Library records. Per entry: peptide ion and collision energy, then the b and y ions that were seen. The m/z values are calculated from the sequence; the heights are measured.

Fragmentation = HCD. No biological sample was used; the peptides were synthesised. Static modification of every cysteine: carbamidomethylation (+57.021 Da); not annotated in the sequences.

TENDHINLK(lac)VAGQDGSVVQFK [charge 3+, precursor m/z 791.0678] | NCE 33
147.113 100 y1+
231.098 14 b2+
294.181 23 y2+
422.240 14 y3+
521.308 16 y4+
764.430 23 y7+
879.457 25 y8+
937.437 32 b8+
1064.537 21 y10+
1135.574 26 y11+
1137.553 38 b9+

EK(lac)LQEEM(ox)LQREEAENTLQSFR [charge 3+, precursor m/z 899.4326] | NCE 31
175.119 45 y1+
322.187 4 y2+
325.685 2 y5++
330.166 100 b2+
409.219 20 y3+
443.250 36 b3+
537.278 34 y4+
545.260 1 b8++
571.309 12 b4+
609.290 1 b9++
650.362 26 y5+
662.312 3 y11++
700.351 12 b5+
740.363 41 y12++
751.410 14 y6+
804.392 22 y13++
860.934 27 y14++
865.453 27 y7+
916.423 2 b14++
934.452 16 y15++
994.495 12 y8+
998.973 47 y16++
1023.968 3 b16++
1063.495 59 y17++
1065.532 27 y9+
1080.510 4 b17++
1089.513 8 b8+
1127.524 70 y18++
1144.539 3 b18++
1184.066 64 y19++
1188.055 2 b19++
1194.575 3 y10+
1284.124 2 y20++
1323.618 10 y11+
1502.716 3 b11+

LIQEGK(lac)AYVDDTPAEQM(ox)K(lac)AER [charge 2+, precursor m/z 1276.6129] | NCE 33
175.119 36 y1+
227.175 20 b2+
304.162 19 y2+
355.234 30 b3+
375.199 13 y3+
575.315 29 y4+
741.414 20 b6+
812.451 12 b7+
850.409 16 y6+
1147.541 100 y9+
1248.589 56 y10+
1363.616 27 y11+
1478.643 62 y12+
1577.711 47 y13+
1740.775 33 y14+
1811.812 26 y15+

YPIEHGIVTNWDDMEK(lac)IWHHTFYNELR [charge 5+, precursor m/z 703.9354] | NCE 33
175.119 37 y1+
261.123 14 b2+
288.203 62 y2+
417.246 5 y3+
531.289 10 y4+
540.267 35 y8++
608.797 40 y9++
694.352 41 y5+
701.836 35 y10++
758.378 45 y11++
841.420 61 y6+
942.468 100 y7+
1057.499 8 b17++
1079.527 76 y8+
1216.586 34 y9+
1402.665 22 y10+
1515.749 8 y11+

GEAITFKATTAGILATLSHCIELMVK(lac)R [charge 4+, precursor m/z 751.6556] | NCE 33
175.119 85 y1+
187.071 22 b2+
258.108 66 b3+
371.193 15 b4+
374.200 12 y8+++
375.235 11 y2+
472.240 41 b5+
474.303 12 y3+
619.309 100 b6+
672.842 12 y10++
818.441 9 b8+
919.488 11 b9+

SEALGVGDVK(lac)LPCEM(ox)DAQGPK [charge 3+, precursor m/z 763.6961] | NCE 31
147.113 56 y1+
217.082 96 b2+
244.166 22 y2+
288.119 100 b3+
301.187 75 y3+
381.676 5 y7++
401.203 34 b4+
429.246 36 y4+
446.197 33 y8++
458.225 13 b5+
500.283 34 y5+
557.293 26 b6+
614.314 18 b7+
615.310 44 y6+
729.341 9 b8+
762.345 7 y7+
828.410 23 b9+
837.889 1 b15++
866.898 15 y15++
891.388 21 y8+
1023.461 8 b19++
1037.003 7 y19++
1051.418 3 y9+
1141.610 3 b11+

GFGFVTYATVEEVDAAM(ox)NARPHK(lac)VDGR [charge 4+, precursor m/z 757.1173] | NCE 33
175.119 4 y1+
205.097 63 b2+
232.140 88 y2+
262.119 55 b3+
409.187 19 b4+
480.577 2 y12+++
504.256 3 y13+++
508.255 6 b5+
518.786 2 y8++
554.305 2 y9++
609.303 3 b6+
611.326 7 y10++
646.352 3 y5+
684.844 10 y11++
694.673 2 y18+++
720.362 16 y12++
728.355 4 y19+++
755.881 39 y13++
772.366 3 b7+
813.394 68 y14++
843.404 3 b8+
862.928 42 y15++
880.464 13 y7+
927.450 52 y16++
991.971 100 y17++
1041.505 42 y18++
1043.520 5 b10+
1092.029 39 y19++
1127.548 44 y20++
1209.079 11 y21++
1259.603 8 y22++

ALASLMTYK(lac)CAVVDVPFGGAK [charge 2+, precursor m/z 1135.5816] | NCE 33
147.113 3 y1+
185.128 14 b2+
218.150 4 y2+
256.166 5 b3+
275.171 4 y3+
332.193 15 y4+
343.198 8 b4+
456.282 4 b5+
479.261 7 y5+
576.314 100 y6+
675.382 21 y7+
688.370 1 b7+
790.409 14 y8+
851.433 1 b8+
889.478 13 y9+
988.546 8 y10+
1059.583 6 y11+

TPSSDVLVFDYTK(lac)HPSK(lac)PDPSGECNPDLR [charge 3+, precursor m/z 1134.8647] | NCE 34
175.119 48 y1+
199.108 29 b2+
286.140 11 b3+
288.203 100 y2+
373.172 10 b4+
488.199 36 b5+
500.283 13 y4+
587.267 26 b6+
700.351 10 b7+

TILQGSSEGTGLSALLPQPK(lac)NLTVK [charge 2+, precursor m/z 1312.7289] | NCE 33
147.113 2 y1+
215.139 20 b2+
246.181 3 y2+
328.223 4 b3+
347.229 6 y3+
456.282 3 b4+
460.313 5 y4+
513.303 3 b5+
574.356 11 y5+
697.424 2 y12++
871.525 70 y7+
999.583 3 y8+
1096.636 100 y9+
1144.584 3 b12+
1209.720 26 y10+
1322.804 9 y11+
1393.841 7 y12+
1480.873 16 y13+
1650.979 6 y15+
1809.048 3 y17+

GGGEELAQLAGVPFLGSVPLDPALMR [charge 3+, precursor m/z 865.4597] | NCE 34
172.072 1 b3+
175.119 5 y1+
294.170 1 y5++
301.114 2 b4+
306.159 1 y2+
419.243 1 y3+
430.157 3 b5+
456.752 6 y8++
490.281 1 y4+
543.241 3 b6+
587.333 100 y5+
614.278 4 b7+
702.360 8 y6+
742.337 4 b8+
815.444 4 y7+
855.421 4 b9+
912.497 72 y8+
926.458 4 b10+
983.479 7 b11+
1011.566 3 y9+
1082.548 14 b12+
1098.598 3 y10+
1155.619 12 y11+
1179.600 1 b13+
1268.703 2 y12+
1326.669 2 b14+
1415.771 1 y13+
1512.824 2 y14+

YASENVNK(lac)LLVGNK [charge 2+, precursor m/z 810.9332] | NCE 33
147.113 84 y1+
235.108 56 b2+
261.156 28 y2+
318.177 100 y3+
322.140 20 b3+
417.246 61 y4+
530.330 44 y5+
643.414 49 y6+
843.530 27 y7+
957.573 83 y8+
1056.641 20 y9+
1091.537 21 b9+
1170.684 40 y10+
1386.759 29 y12+

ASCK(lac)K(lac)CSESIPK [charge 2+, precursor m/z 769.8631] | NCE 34
147.113 12 y1+
159.076 3 b2+
244.166 100 y2+
357.250 5 y3+
444.282 6 y4+
573.324 2 y5+
660.356 8 y6+

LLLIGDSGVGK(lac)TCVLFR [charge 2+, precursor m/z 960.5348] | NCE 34
175.119 21 y1+
227.175 100 b2+
322.187 11 y2+
340.259 42 b3+
435.271 11 y3+
453.344 3 b4+
534.340 4 y4+
1052.556 7 y8+
1208.646 10 y10+
1467.726 16 y13+